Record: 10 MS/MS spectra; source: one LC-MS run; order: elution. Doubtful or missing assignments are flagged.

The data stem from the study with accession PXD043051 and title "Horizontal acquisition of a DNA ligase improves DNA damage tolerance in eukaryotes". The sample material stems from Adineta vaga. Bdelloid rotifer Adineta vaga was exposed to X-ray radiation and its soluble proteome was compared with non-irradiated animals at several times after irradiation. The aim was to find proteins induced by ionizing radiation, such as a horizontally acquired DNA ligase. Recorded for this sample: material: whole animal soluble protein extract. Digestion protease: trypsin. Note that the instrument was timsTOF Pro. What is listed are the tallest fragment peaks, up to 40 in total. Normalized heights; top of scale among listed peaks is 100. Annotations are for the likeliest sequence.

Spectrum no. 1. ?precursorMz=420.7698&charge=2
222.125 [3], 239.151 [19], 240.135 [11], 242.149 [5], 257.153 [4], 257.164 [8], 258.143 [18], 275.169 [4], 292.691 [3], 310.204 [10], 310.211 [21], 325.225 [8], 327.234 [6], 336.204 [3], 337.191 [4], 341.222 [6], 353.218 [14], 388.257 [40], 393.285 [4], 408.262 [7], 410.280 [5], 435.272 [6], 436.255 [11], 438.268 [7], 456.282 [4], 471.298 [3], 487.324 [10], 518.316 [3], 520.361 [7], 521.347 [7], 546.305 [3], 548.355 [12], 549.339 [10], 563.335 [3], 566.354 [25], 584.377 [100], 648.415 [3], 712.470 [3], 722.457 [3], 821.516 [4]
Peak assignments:
b2-H2O 239.151
b2-NH3 240.135
int(LQ) 242.149
b2 257.164
y2-NH3 258.143
y2 275.169
y5 2+ 292.691
int(PVL) 310.211
b3-H2O 336.204
b3-NH3 337.191
y3 388.257
b4-H2O 435.272
b4-NH3 436.255
int(QPVL) 438.268
y4 487.324
b5-H2O 548.355
b5-NH3 549.339
y5 584.377
Putative peptide: KQPVLQK, probability 60%

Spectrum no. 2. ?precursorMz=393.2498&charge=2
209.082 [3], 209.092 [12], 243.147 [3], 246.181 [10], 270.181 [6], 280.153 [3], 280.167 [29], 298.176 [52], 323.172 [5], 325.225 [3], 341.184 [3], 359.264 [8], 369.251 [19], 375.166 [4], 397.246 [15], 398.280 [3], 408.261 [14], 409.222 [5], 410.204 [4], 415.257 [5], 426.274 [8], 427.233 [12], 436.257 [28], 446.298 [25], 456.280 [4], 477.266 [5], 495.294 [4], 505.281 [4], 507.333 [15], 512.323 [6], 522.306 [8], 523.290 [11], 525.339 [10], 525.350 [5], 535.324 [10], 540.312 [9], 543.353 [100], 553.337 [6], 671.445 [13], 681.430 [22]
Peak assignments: -
Putative peptide: none found

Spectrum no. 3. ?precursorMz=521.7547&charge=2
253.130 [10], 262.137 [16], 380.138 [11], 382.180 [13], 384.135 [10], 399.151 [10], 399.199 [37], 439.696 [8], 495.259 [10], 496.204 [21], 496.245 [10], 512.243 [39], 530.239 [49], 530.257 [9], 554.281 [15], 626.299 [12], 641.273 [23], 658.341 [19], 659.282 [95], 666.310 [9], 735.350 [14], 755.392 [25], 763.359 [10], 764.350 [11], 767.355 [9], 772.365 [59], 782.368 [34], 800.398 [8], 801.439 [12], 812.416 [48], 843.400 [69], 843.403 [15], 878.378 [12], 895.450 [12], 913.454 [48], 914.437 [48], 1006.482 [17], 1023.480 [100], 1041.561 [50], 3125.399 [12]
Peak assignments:
b3-H2O 253.130
y2 262.137
b7-H2O 2+ 382.180
int(MHD) 384.135
y3 399.199
b8-H2O 2+ 439.696
b5-H2O 495.259
b5-NH3 496.245
y4 530.239
b6-H2O 626.299
y5-H2O 641.273
y5 659.282
b7-H2O 763.359
y6 772.365
y7 843.403
b8-H2O 878.378
y8 914.437
Putative peptide: QAALEMHDK, probability 99%
Probably co-isolated: KTGPPADDLK, charge 2, m/z 521.28; its peaks: y6 658.341, y7 755.392, b8 782.368, y8 812.416, b9 895.450

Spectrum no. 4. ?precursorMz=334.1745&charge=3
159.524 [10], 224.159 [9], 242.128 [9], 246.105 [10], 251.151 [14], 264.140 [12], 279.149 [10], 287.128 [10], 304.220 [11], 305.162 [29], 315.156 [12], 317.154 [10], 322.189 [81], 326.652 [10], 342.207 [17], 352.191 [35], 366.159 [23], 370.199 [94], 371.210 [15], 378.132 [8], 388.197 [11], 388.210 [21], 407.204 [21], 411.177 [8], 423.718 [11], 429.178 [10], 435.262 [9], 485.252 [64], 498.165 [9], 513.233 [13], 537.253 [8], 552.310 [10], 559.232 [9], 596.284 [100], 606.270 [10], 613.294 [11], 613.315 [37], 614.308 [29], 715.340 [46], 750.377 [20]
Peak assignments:
b2 251.151
y2-NH3 305.162
y2 322.189
b3-H2O 370.199
b3 388.210
y6-NH3 2+ 423.718
y3 485.252
y4-NH3 596.284
y4 613.315
y5 750.377
Putative peptide: HLHQYFR, probability 75%

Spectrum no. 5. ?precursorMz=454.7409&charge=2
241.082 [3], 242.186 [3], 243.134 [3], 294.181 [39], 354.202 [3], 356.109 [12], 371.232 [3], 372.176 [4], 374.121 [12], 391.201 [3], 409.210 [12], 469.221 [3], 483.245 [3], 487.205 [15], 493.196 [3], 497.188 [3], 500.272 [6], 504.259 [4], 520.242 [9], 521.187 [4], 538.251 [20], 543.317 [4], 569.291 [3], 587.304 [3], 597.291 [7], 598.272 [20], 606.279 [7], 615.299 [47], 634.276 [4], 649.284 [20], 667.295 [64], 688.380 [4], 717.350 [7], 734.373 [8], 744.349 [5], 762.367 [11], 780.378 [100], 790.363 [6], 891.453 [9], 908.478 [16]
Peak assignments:
b2 242.186
int(LE) 243.134
y2 294.181
b3-NH3 354.202
int(EED-H2O) 356.109
b3 371.232
int(LEE) 372.176
int(EED) 374.121
y3-H2O 391.201
y3 409.210
b4-NH3 483.245
int(LEED) 487.205
b4 500.272
y4-H2O 520.242
int(EEDF) 521.187
y4 538.251
a5 587.304
b5-H2O 597.291
b5-NH3 598.272
b5 615.299
y5-H2O 649.284
y5 667.295
a6 734.373
b6 762.367
y6 780.378
precursor 908.478
Putative peptide: KLEEDFK, probability 95%

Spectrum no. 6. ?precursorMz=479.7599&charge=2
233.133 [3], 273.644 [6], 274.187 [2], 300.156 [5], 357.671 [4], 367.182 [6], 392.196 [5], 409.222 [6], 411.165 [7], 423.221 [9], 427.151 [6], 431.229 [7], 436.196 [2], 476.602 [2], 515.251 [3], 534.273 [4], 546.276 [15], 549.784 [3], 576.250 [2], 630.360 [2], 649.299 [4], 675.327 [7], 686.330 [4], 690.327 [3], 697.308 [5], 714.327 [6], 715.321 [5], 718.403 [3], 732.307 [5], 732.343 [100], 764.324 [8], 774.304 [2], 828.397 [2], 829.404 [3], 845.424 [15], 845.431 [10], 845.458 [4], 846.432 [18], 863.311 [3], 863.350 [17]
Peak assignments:
y4 2+ 273.644
int(IGE) 300.156
y6-H2O 2+ 357.671
y3-NH3 392.196
y3 409.222
int(GEHS) 411.165
y7 2+ 423.221
y4 546.276
y5 675.327
y6-H2O 714.327
y6-NH3 715.321
y6 732.343
y7-NH3 828.397
y7 845.424
Putative peptide: IIGEHSFR, probability 90%

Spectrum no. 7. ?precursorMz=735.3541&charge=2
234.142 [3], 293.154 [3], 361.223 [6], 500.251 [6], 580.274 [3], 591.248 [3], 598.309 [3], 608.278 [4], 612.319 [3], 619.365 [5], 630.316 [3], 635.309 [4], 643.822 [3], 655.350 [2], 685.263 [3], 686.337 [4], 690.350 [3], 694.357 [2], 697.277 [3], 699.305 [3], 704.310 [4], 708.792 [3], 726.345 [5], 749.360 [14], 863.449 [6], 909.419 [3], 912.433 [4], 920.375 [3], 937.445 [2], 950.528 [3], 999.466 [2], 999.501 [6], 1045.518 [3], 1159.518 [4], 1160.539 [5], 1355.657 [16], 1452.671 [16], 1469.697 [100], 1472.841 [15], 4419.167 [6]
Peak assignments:
y3 361.223
y8 2+ 500.251
y9 2+ 580.274
b6-NH3 704.310
precursor-H2O 2+ 726.345
y6 749.360
y8 999.501
y9 1159.518
y11 1355.657
precursor 1469.697
Putative peptide: NPVC(cam)HIWSDVSR, probability 85%

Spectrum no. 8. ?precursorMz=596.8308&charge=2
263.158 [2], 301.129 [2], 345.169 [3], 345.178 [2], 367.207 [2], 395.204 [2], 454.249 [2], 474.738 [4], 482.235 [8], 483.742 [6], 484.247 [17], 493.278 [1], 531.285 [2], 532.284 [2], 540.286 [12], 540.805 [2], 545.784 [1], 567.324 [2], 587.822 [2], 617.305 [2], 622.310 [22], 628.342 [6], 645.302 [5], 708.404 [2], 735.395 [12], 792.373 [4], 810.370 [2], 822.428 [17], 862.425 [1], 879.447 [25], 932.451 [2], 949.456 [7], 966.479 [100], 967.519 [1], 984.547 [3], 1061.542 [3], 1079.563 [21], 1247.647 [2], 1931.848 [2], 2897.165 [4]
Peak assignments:
int(HY) 301.129
int(LSGS) 345.178
int(GSLH) 395.204
y8-H2O 2+ 474.738
y8 2+ 483.742
y9-H2O 2+ 531.285
y9 2+ 540.286
precursor-H2O 2+ 587.822
y4 622.310
b7 708.404
y5 735.395
y6 822.428
y7-NH3 862.425
y7 879.447
y8-NH3 949.456
y8 966.479
y9 1079.563
Putative peptide: ILSGSLHYFR, probability 99%

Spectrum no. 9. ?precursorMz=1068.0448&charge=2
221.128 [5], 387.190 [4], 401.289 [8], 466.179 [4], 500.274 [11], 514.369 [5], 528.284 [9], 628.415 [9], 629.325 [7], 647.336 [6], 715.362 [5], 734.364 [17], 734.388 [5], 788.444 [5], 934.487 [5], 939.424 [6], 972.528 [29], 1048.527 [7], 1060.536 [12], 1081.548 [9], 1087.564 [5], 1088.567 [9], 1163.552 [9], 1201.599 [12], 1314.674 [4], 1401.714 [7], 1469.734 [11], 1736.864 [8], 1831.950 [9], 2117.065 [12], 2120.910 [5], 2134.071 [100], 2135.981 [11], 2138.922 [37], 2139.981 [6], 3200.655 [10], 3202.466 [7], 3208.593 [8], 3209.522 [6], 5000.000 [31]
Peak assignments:
y5 647.336
y6 734.364
y8 934.487
y9 1081.548
b10 1201.599
b11 1314.674
b12 1401.714
Putative peptide: FAIHVPYEPFLSSAIQC(cam)R, probability 65%

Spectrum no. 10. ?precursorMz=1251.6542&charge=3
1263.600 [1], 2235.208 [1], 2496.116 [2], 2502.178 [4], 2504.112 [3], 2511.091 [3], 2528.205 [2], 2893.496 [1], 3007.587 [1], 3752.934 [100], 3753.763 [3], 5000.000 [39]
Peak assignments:
y21 2235.208
y27 2893.496
precursor 3752.934
Putative peptide: VNDTAFVIIIDMADPNNPIKRPITADSAIMNPASK, probability 60%